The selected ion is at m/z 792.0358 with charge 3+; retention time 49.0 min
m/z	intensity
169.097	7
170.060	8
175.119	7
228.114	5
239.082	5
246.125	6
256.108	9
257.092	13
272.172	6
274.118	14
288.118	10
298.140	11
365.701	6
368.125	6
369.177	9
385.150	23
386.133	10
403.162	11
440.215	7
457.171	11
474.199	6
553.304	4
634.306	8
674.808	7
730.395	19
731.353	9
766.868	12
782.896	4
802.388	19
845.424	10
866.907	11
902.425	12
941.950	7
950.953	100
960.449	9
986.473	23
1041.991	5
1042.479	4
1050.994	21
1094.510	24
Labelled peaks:
950.953 y19++
1094.510 y22++
986.473 y20++
385.150 b3-H2O
1050.994 y21++
802.388 y16++
730.395 y7
274.118 b2
902.425 y18++
766.868 y15++
866.907 y17++
403.162 b3
298.140 internal EAP
288.118 internal SEA
845.424 y8
731.353 y14++
256.108 b2-H2O
960.449 y9
369.177 internal EAPA
440.215 internal PAEAA
169.097 internal AP
674.808 y13++
175.119 y1
941.950 y19-H2O++
272.172 y2
365.701 y7++
474.199 b4
246.125 a2
1041.991 y21-H2O++
1042.479 y21-NH3++
Peptide: WSEAPAEAALTATDDDSGASRPR
Reliability: near certain
PTMs: none
Monoisotopic mass: 2373.0833 Da
Mass error: +1.0 ppm
Intensity explained: 85%
Bond coverage: 15 of 22
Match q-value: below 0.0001
Source protein: TIGR02265 family protein (MXAN_4577, Q1D3M8)
Taxon: Myxococcus xanthus
Residues the ladder does not order: T11-D14, S17-R21

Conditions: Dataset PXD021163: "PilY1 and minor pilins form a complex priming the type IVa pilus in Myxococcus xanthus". The sample was taken from Myxococcus xanthus DK 1622. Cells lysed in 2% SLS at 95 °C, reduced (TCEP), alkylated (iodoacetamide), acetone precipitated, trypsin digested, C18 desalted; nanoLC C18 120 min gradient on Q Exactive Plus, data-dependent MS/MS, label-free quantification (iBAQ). Conditions of this sample: strain: DK1622 derivative. Peptides were produced with trypsin as the protease.